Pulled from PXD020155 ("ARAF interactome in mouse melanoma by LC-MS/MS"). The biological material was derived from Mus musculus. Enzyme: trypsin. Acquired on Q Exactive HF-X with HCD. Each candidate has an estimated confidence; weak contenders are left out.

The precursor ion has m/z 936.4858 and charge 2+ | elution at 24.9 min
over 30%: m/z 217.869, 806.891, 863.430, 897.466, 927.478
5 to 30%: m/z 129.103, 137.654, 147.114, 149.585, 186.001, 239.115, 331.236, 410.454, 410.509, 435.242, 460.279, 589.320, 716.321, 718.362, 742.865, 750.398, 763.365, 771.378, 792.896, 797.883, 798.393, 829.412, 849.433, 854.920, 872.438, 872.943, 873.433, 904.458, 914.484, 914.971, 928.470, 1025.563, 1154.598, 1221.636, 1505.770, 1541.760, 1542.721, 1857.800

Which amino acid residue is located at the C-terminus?
K, that is, lysine.

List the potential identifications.
1. THQRQVFKEEEEAIK, probability 99%

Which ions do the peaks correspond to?
m/z 129.103: y1-H2O+
m/z 147.114: y1+
m/z 239.115: b2+
m/z 331.236: y3+
m/z 460.279: y4+
m/z 589.320: y5+
m/z 718.362: y6+
m/z 750.398: b6+
m/z 771.378: b12++
m/z 797.883: b13-H2O++
m/z 806.891: b13++
m/z 854.920: b14-NH3++
m/z 863.430: b14++
m/z 897.466: b7+
m/z 927.478: precursor-H2O++
m/z 1025.563: b8+
m/z 1154.598: b9+
m/z 1221.636: y10+
m/z 1505.770: y12+
m/z 1541.760: b12+